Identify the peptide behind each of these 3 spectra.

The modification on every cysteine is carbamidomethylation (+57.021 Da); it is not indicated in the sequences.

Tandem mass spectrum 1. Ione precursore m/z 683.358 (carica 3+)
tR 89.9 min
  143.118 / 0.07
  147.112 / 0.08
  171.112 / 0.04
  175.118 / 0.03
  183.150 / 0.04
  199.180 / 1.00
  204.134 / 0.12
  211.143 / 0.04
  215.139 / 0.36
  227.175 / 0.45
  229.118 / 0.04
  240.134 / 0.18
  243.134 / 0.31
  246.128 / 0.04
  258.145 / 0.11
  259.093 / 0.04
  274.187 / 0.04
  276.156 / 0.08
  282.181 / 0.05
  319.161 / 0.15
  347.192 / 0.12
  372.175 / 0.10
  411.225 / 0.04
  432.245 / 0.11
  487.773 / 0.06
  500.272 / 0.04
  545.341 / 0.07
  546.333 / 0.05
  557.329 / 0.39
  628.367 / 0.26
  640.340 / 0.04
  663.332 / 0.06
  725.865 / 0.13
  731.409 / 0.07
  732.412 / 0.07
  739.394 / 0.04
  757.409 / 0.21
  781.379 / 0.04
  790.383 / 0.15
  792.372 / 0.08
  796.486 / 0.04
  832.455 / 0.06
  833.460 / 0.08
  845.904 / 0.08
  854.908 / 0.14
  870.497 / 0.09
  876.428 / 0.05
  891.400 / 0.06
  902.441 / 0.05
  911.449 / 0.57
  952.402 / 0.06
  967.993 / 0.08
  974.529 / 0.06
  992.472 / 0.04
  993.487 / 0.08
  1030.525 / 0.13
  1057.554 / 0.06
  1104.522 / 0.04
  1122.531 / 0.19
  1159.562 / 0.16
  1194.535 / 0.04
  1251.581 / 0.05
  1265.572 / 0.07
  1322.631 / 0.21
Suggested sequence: IILEEKYECLEAPLAEK
P(correct): 99%
Annotation: 199.18 a2, 911.45 y15++, 227.18 b2, 557.33 y5, 215.14 int(LE-CO), 243.13 int(LE), 628.37 y6, 1322.63 y11, 757.41 y7, 1159.56 y10, 790.38 y13++, 854.91 y14++, 1030.53 y9, 725.87 y12++, 347.19 y3, 258.15 y2-H2O, 372.18 int(LEE), 870.50 y8, 147.11 y1, 845.90 y14-H2O++, 967.99 y16++, 276.16 y2, 902.44 y15-H2O++, 282.18 int(APL), 411.23 int(LEAP), 259.09 int(EE), 739.39 y7-H2O, 183.15 int(PL-CO), 500.27 int(LEEK), 781.38 y13-H2O++, 211.14 int(PL)

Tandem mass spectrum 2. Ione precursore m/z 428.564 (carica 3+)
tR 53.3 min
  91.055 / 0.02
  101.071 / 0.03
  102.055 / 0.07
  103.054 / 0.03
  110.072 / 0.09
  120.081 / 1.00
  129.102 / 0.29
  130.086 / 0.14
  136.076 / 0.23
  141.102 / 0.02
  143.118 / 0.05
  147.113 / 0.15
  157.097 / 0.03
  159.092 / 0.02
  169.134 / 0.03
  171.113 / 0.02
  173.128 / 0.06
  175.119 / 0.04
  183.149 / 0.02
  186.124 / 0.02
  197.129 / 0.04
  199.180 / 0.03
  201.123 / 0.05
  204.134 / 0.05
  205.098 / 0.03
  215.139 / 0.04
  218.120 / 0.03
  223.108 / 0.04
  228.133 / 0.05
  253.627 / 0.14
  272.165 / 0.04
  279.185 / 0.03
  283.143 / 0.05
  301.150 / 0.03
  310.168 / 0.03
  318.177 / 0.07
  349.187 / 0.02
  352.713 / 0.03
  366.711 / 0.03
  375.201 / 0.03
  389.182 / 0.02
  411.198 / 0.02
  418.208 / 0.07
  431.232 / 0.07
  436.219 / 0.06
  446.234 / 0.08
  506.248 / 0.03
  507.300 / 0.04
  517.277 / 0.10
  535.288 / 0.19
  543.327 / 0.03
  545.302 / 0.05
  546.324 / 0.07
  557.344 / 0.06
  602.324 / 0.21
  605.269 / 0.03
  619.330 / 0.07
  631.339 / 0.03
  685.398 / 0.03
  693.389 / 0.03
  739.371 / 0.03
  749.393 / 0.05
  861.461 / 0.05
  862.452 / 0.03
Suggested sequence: KGYSVFGVQNGK
P(correct): 90%
Also possible: HRPDLIEFEK, probability 5%
Annotation (best match): 120.08 imm(F), 129.10 y1-H2O, 136.08 imm(Y), 602.32 y6, 535.29 b5, 147.11 y1, 130.09 y1-NH3, 517.28 b5-H2O, 446.23 y4, 318.18 y3, 418.21 b4-H2O, 436.22 b4, 204.13 y2, 545.30 y5, 749.39 y7, 228.13 int(VQ), 739.37 b7, 101.07 imm(Q), 157.10 int(GV), 205.10 int(FG), 375.20 y7++, 301.15 y3-NH3, 186.12 b2, 349.19 b3

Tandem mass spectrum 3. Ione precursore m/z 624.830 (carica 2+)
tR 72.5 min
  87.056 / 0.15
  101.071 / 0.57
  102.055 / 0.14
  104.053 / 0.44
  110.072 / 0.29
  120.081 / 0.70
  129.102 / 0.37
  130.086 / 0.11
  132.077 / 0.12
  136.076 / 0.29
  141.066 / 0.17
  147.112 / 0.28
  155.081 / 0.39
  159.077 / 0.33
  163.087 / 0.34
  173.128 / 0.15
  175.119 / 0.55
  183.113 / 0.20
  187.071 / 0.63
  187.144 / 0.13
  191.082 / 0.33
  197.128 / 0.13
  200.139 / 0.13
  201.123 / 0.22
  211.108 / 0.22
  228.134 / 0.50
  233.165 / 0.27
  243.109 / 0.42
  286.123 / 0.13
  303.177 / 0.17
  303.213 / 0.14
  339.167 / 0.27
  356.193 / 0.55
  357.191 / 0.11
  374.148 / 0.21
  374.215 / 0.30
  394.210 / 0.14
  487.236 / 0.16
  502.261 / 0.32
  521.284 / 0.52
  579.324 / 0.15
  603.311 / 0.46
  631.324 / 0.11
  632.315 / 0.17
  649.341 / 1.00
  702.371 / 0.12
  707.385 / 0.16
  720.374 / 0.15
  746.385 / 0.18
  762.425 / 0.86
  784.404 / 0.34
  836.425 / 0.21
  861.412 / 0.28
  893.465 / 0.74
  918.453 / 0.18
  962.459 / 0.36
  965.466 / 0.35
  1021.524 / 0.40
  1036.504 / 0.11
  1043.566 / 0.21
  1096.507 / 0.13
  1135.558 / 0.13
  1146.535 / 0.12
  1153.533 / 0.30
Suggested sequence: INQMIQFAQR
P(correct): 99%
Annotation: 649.34 y5, 762.43 y6, 893.47 y7, 120.08 imm(F), 101.07 imm(Q), 175.12 y1, 356.19 b3, 521.28 y4, 228.13 b2, 104.05 imm(M), 243.11 int(NQ), 1021.52 y8, 374.22 y3, 339.17 b3-NH3, 211.11 b2-NH3, 374.15 int(NQM), 303.18 y2, 632.32 y5-NH3, 487.24 b4, 87.06 imm(N), 200.14 a2, 1135.56 y9, 357.19 y3-NH3

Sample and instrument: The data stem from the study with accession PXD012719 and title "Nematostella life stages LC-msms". Sample from Nematostella vectensis. The enzyme used for digestion was trypsin. The spectra come from Q Exactive, and fragmentation was by HCD.